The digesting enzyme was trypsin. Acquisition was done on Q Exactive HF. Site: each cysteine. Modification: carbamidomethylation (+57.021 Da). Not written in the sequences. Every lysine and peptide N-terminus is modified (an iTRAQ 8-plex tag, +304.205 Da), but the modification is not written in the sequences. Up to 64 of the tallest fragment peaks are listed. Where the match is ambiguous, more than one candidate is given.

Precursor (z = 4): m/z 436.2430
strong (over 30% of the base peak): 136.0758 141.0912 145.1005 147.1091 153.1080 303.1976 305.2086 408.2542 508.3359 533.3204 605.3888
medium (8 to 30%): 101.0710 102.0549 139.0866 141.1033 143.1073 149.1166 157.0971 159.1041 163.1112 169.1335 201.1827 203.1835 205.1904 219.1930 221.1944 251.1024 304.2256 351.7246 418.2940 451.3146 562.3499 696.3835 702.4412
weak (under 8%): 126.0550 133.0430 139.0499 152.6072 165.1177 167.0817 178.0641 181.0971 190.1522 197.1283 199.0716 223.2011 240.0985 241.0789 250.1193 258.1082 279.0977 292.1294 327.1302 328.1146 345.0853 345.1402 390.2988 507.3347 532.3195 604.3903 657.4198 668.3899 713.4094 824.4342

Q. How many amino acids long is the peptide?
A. A total of 10 residues.

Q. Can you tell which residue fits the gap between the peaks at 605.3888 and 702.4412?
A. Measured gap 97.0524 versus residue mass 97.0528: a match to proline (P).

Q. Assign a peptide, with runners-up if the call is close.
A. LDYQESPPGK
Chance of being right: 99%
Competing matches: none in contention

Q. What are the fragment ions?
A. 101.0710 -> immonium Q; 102.0549 -> immonium E; 136.0758 -> immonium Y; 303.1976 -> y3²⁺; 305.2086 -> intact tag; 327.1302 -> internal QES-H2O; 345.1402 -> internal QES; 351.7246 -> y4²⁺; 390.2988 -> a1; 418.2940 -> b1; 451.3146 -> y1; 508.3359 -> y2; 533.3204 -> b2; 605.3888 -> y3; 668.3899 -> a3; 696.3835 -> b3; 702.4412 -> y4; 824.4342 -> b4

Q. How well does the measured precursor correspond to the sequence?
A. theoretical_mz=436.2450; error=-4.5 ppm.

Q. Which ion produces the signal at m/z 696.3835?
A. The signal at m/z 696.3835 is annotated b3: the first 3 residues (LDY), charge 1+.

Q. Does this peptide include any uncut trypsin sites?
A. No site was missed.